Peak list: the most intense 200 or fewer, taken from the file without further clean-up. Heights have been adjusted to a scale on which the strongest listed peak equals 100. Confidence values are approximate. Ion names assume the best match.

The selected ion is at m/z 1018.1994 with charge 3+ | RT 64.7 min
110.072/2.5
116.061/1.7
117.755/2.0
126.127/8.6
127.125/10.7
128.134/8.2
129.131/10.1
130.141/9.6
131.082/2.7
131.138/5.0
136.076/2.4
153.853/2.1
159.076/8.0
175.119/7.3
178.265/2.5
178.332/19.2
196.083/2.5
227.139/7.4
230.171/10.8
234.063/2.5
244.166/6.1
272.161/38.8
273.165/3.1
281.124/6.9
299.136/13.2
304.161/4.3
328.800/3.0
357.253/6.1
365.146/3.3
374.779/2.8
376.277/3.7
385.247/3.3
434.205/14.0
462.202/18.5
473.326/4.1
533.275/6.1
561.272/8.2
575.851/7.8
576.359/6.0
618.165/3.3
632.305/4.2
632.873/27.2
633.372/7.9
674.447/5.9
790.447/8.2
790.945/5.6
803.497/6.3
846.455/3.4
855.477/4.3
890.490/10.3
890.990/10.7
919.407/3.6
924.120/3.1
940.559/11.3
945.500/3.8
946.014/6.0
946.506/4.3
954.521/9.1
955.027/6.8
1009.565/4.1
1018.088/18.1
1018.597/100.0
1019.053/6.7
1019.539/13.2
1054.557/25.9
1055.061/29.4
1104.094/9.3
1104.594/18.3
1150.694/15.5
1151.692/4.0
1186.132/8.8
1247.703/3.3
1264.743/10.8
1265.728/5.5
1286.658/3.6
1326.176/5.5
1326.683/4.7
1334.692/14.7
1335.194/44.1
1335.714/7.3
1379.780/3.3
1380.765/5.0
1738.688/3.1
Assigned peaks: 175.119 y1; 674.447 y4; 803.497 y5; 940.559 y6; 1150.694 y8; 575.851 y8++; 1264.743 y9; 632.873 y9++; 1379.780 y10; 790.447 y12++; 890.490 y14++; 954.521 y15++; 1054.557 y17++; 1104.094 y18++; 1334.692 y22++; 159.076 b2; 272.161 b3; 385.247 b4; 945.500 b9; 1247.703 y9-NH3; 846.455 y13-NH3++; 946.014 y15-NH3++; 1326.176 y22-NH3++; 244.166 a3; 357.253 a4; 281.124 int. PSN-H2O; 299.136 int. PSN; 365.146 int. SNY; 462.202 int. PSNY; 561.272 int. PSNYV; 632.305 int. PSNYVA; 110.072 imm. H; 136.076 imm. Y; 230.171 cleaved tag; 126.127 tag reporter; 127.125 tag reporter; 128.134 tag reporter; 129.131 tag reporter; 130.141 tag reporter; 131.138 tag reporter; 273.165 b3 iso1; 633.372 y9++ iso1; 790.945 y12++ iso1; 890.990 y14++ iso1; 946.506 b9 iso1; 955.027 y15++ iso1; 1055.061 y17++ iso1; 1104.594 y18++ iso1; 1151.692 y8 iso1; 1326.683 y22-NH3++ iso1; 1335.194 y22++ iso1
Proposed sequence: TGLIPSNYVAEQAESIDNPLHEAAK[TMT6plex]R - secure, 99%
PTMs: a TMT 6/10/11-plex tag on K25
Mass error: -2.1 ppm
Bonds covered: 15 of 25
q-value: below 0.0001
Taxon: Homo sapiens
Precursor neutral mass: 3051.576 Da

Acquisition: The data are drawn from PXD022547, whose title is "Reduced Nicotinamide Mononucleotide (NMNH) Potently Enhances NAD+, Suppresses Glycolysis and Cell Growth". Organism of origin: Homo sapiens. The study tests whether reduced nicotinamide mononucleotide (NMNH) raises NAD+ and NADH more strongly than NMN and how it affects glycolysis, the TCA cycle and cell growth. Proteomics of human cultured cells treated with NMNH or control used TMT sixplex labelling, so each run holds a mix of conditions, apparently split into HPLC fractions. Recorded for this sample: material: cultured cells. Enzymatic digestion was performed using trypsin. Measured on Orbitrap Fusion Lumos (HCD).